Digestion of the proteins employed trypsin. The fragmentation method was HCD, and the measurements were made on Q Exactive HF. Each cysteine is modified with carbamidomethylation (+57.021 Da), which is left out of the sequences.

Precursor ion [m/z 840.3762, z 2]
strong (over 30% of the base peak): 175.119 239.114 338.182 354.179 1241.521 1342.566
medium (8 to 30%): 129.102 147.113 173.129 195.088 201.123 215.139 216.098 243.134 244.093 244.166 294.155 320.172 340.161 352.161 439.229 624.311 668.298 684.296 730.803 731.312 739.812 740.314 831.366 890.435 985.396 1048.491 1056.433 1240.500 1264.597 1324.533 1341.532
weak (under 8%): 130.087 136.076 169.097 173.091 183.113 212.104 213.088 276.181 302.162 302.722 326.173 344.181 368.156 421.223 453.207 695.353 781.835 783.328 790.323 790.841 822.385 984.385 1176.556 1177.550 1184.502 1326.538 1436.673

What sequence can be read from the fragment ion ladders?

The precursor ion (m/z 840.3762, charge 2+) has a neutral mass of 1678.738 Da.

y series, read from the C-terminus, beginning at water plus a proton (19.018):
y1 175.119: +156.101 = R
y3 453.207: +278.088 = maybe D + Y, or M + M(+15.99); order not shown
y5 668.298: +215.091 = maybe N + T, or Q + S; order not shown
y6 783.328: +115.030 = D
y? 985.396: +202.068 = maybe A + M, or D + S; order not shown
y? 1056.433: +71.037 = A
y? 1184.502: +128.069 = Q
y? 1241.521: +57.019 = G
Last y ion to whole peptide (MH+): 438.22 = an unresolved gap

b ions in order from the N-terminus, measured from a proton (1.007):
b2 201.123: +200.116 = maybe L/I + S, or T + V; order not shown
b3 338.182: +137.059 = H
b4 439.229: +101.047 = T
b6 624.311: +185.082 = maybe A + N, or G + Q; order not shown
b7 695.353: +71.042 = A
b? 1342.566: +647.213 = an unresolved gap
From the last b ion up to MH+ less water: 319.17 = maybe R + Y; order not shown

The complement of y 453.207 lies 115.02 from b 1342.566: D
The complement of y 175.119 lies 163.07 from b 1342.566: Y

Combined: {200.116}HTGQA{202.068}D{215.091}DYR. These steps give only the mass of each gap.

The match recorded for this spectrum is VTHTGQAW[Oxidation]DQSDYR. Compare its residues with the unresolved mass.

- VT: calculated 200.116, observed 200.116
- W[Oxidation]: calculated 202.074, observed 202.068
- QS: calculated 215.091, observed 215.091
Calculated mass 1678.734 Da; observed 1678.738 Da.

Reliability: 85%
Marked peaks: {"136.076": "imm Y", "173.129": "a2", "175.119": "y1", "183.113": "b2-H2O", "201.123": "b2", "216.098": "internal QS", "239.114": "internal TH", "244.093": "internal DQ", "320.172": "b3-H2O", "338.182": "b3", "340.161": "internal THT", "421.223": "b4-H2O", "439.229": "b4", "453.207": "y3", "624.311": "b6", "668.298": "y5", "695.353": "b7", "731.312": "y12-H2O++", "740.314": "y12++", "781.835": "y13-H2O++", "783.328": "y6", "790.841": "y13++", "831.366": "prec-H2O++", "985.396": "y7", "1056.433": "y8", "1184.502": "y9", "1241.521": "y10", "1342.566": "b12"}